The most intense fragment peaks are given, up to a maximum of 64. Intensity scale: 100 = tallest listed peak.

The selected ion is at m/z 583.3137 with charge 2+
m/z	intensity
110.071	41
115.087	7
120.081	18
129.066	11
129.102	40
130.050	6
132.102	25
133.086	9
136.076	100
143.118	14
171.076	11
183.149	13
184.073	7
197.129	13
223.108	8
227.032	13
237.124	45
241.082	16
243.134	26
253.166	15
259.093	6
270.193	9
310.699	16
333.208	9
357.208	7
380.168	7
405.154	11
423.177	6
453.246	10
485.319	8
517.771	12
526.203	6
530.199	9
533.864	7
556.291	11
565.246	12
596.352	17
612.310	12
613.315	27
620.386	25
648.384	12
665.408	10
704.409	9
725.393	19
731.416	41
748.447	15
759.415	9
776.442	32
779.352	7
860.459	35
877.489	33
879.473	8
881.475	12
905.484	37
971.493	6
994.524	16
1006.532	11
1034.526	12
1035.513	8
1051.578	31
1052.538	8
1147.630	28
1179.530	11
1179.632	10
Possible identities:
- IRKSYQEEL | 0.99
Formula: C51H84N14O17
Cleavages seen: 7 of 8
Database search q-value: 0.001
Protein's organism: Homo sapiens
Neutral mass: 1164.613 Da
Order not fixed by the main ion series: K3-S4
Assignments:
m/z 132.10: y1
m/z 136.08: immonium Y
m/z 243.13: y2-H2O
m/z 253.17: b2-NH3
m/z 270.19: b2
m/z 453.25: b7 2+
m/z 485.32: b4
m/z 517.77: b8 2+
m/z 620.39: a5
m/z 648.38: b5
m/z 748.45: a6
m/z 759.42: b6-NH3
m/z 776.44: b6
m/z 877.49: a7
m/z 905.48: b7
m/z 1006.53: a8
m/z 1034.53: b8
m/z 1035.51: y8-NH3
m/z 1052.54: y8

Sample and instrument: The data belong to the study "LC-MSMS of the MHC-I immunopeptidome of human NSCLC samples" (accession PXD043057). The sample was prepared from Homo sapiens. Recorded for this sample: material: lung tumor tissue; clinical group: non-small cell lung carcinoma; extract: MHC class I immunoprecipitation (W6/32), eluted peptides. The spectra come from peptides that were not subjected to protease digestion. The instrument in this experiment was orbitrap.